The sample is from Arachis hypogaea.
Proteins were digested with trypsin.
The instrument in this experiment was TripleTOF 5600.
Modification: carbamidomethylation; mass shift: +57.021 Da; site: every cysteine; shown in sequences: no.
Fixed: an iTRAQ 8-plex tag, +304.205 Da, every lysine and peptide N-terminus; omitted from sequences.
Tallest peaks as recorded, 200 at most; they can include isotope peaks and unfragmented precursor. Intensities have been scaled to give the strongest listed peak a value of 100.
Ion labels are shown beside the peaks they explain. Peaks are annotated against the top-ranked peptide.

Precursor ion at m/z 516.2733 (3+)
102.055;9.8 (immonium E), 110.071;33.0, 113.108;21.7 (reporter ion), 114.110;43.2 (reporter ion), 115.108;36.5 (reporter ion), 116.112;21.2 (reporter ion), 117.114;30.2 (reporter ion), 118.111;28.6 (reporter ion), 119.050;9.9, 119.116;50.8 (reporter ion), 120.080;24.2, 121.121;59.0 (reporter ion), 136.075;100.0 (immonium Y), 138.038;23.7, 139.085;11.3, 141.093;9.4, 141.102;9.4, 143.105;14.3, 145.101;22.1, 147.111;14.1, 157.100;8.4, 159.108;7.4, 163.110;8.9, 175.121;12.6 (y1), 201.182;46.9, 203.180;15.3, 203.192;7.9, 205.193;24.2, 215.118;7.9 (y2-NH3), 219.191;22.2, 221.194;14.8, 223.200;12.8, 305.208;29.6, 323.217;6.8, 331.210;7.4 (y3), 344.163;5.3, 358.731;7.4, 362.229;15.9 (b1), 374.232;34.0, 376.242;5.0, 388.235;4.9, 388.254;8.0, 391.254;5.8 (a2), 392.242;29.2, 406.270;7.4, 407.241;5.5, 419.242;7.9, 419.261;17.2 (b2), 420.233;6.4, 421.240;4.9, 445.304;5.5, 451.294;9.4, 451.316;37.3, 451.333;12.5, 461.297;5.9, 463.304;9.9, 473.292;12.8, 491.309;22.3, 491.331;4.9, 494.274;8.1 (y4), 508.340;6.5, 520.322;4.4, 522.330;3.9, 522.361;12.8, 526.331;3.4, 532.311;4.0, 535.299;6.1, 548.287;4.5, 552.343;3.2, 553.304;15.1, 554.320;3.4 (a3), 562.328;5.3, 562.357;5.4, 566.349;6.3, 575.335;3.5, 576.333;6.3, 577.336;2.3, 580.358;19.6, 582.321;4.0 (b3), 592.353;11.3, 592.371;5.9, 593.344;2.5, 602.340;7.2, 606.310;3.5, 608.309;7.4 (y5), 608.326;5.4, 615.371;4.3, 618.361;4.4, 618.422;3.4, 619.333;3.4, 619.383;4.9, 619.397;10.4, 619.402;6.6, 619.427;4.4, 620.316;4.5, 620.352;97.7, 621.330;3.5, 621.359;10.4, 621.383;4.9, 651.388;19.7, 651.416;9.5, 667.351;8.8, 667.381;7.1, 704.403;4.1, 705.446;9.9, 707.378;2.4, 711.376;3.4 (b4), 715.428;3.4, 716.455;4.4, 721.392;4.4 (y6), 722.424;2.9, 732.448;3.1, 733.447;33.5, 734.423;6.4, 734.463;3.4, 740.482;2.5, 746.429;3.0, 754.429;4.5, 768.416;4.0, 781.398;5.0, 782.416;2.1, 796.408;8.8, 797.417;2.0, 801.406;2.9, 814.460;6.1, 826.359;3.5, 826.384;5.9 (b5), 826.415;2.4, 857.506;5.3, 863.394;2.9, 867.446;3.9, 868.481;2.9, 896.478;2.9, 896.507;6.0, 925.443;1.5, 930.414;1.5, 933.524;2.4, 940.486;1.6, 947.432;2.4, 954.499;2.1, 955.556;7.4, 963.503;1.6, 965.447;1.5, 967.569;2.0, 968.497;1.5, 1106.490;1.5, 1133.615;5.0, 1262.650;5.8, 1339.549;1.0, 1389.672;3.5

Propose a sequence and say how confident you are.
GGYEDINYVGR (prob. 99%)

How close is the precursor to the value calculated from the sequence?
The theoretical m/z is 516.2650, which gives an error of +16.2 ppm.

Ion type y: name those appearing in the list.
y1, y3, y4, y5 and y6.

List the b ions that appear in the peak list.
b1, b2, b3, b4 and b5.

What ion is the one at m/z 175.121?
The ion at m/z 175.121 is y1, corresponding to the last residue (R), charge 1+.